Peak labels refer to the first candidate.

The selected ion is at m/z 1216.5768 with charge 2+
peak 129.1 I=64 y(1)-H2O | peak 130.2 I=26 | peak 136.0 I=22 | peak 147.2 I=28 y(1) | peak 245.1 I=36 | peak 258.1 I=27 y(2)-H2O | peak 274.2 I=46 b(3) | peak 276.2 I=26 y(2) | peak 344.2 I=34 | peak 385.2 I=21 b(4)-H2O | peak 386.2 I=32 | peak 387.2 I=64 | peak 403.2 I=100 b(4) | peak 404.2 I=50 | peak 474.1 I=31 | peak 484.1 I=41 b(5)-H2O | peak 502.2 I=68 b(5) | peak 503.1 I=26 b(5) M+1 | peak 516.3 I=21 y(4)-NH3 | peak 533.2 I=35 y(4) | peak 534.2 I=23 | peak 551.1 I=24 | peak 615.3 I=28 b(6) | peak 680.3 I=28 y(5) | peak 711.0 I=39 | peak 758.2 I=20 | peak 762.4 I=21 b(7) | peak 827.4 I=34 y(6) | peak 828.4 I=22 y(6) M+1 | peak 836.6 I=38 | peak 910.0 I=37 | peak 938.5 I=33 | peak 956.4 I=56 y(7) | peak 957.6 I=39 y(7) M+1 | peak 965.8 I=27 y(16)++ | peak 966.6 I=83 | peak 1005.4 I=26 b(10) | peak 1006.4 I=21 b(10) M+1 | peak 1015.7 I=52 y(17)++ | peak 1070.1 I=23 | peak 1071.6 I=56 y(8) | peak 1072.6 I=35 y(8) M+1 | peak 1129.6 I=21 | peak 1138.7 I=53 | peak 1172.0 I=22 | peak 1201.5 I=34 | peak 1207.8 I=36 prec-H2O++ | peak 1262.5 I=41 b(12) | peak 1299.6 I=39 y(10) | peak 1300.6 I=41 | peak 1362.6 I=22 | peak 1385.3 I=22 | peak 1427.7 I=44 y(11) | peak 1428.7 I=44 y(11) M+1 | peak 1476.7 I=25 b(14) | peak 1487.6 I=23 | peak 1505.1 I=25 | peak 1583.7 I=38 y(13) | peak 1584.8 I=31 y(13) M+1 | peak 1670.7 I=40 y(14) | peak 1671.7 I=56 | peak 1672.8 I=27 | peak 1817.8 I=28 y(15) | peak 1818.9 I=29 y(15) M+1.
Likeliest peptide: SADEVLFSGVKEVDEFFEQEK 0.99
PTMs: none; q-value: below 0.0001; Protein: Sorting nexin (snx5.S, A0A1L8G1U3); Protein positions: 207-227; Protein's organism: Xenopus laevis

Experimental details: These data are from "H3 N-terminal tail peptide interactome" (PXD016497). Taxon: Xenopus laevis. Conditions of this sample: material: egg extract; extract: biotinylated H3.3 N-terminal tail peptide pull-down, streptavidin beads. The proteins had been digested by trypsin. Data were collected with HCD fragmentation on Orbitrap Fusion. Fragment masses are of low resolution, good to about 0.5 m/z.